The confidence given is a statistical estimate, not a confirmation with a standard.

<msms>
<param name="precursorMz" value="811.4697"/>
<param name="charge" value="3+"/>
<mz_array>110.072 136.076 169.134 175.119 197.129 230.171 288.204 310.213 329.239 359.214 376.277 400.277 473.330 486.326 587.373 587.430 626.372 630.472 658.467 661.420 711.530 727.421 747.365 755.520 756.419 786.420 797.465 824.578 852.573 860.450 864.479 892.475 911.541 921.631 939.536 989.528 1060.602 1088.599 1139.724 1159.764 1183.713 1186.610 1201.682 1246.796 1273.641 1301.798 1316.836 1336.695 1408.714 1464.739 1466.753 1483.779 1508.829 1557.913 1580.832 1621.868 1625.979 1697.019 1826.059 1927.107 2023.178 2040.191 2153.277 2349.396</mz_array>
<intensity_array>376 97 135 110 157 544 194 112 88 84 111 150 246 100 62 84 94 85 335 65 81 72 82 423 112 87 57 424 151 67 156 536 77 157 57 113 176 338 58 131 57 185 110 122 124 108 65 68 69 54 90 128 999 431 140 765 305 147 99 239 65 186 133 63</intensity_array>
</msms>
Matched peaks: 175.119: y1+ +R; 747.365: y7+; 860.450: y8+ +L; 1186.610: y11+ +PTQ; 1273.641: y12+ +S; 1483.779: y14+ +PI; 1580.832: y15+ +P; 587.430: b1+ +(+229.16)-K(+229.16); 658.467: b2+ +A; 755.520: b3+ +P; 852.573: b4+ +P; 1159.764: b7+ +PPI; 1246.796: b8+ +S; 1466.753: y14-NH3+; 630.472: a2+; 824.578: a4+; 230.171: tag ion
Potential peptides:
1) (+229.16)-K(+229.16)APPPPISPTQLSDVSSPR | 99%
Molecular formula: C103[13C]8H184N26[15N]2O32; Bond coverage: 10 of 18; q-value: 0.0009; Source protein: Ankycorbin (RAI14, Q9P0K7); Species: Homo sapiens; Observed mass: 2431.387 Da; Residues the ladder does not order: P6-I7, P9-Q11, S13-P18

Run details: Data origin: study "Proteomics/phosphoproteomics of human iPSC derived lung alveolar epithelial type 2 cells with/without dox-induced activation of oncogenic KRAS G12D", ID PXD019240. The material is from Homo sapiens. Conditions of this sample: strain: iPSC line with NKX2-1 GFP and SFTPC tdTomato reporters; material: iPSC-derived alveolar epithelial type 2 cells; genotype: doxycycline-inducible KRAS G12D in AAVS1; extract: whole proteome; tmt mix: doxycycline vs vehicle. The proteins underwent trypsin digestion. The mass spectrometer was Q Exactive HF-X. Fragments with a clear isotope pattern were recalculated as singly charged ions.